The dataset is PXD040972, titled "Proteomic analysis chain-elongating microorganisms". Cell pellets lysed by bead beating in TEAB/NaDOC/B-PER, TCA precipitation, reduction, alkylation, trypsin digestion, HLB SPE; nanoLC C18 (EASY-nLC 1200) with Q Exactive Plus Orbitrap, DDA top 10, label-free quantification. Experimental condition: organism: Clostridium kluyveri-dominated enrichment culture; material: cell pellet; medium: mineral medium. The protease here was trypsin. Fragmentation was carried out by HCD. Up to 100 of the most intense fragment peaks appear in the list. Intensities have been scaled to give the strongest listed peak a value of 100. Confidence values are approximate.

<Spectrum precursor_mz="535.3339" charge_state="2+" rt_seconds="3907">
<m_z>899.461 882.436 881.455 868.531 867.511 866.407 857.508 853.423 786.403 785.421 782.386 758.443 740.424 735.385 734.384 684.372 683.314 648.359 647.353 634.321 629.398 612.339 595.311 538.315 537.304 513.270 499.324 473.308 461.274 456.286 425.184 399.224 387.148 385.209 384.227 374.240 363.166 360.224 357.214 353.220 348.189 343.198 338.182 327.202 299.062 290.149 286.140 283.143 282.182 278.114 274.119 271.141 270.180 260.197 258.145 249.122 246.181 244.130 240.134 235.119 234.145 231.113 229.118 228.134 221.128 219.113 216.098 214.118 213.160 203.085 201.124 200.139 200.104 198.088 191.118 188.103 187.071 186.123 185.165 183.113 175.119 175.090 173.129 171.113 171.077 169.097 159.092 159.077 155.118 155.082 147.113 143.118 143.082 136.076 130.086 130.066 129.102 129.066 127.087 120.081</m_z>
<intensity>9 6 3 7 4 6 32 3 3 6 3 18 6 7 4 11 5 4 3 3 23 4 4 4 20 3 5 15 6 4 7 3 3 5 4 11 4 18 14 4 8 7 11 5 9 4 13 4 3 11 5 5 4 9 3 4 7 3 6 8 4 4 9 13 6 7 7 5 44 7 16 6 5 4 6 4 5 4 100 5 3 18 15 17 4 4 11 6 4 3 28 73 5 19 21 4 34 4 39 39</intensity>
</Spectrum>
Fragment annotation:
147.113	y1 +K
246.181	y2 +V
360.224	y3 +N
473.308	y4 +L
629.398	y6 +GV
758.443	y7 +E
857.508	y8 +V
213.160	b2 +VI
129.102	y1-H2O
130.086	y1-NH3
343.198	y3-NH3
456.286	y4-NH3
740.424	y7-H2O
185.165	a2
270.180	int(GVL)
286.140	int(VEG)
327.202	int(VLN)
384.227	int(GVLN)
385.209	int(VEGV)
399.224	int(IVEG)
Interpretation: VIVEGVLNVK
Confidence: high, 99%
Not ruled out: none in contention
Calculated mass: 1068.6543 Da; Share of listed intensity explained: 37%; Bonds covered: 7 of 9; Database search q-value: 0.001; Neutral mass: 1068.653 Da; Stretches of unproven order: V1-I2, G5-V6
Another precursor seems to contribute: GLNTFYNIK/2 at m/z 535.29, with b2 171.113, y2 260.197, y3 374.240, y4 537.304, y5 684.372, y6 785.421, y7 899.461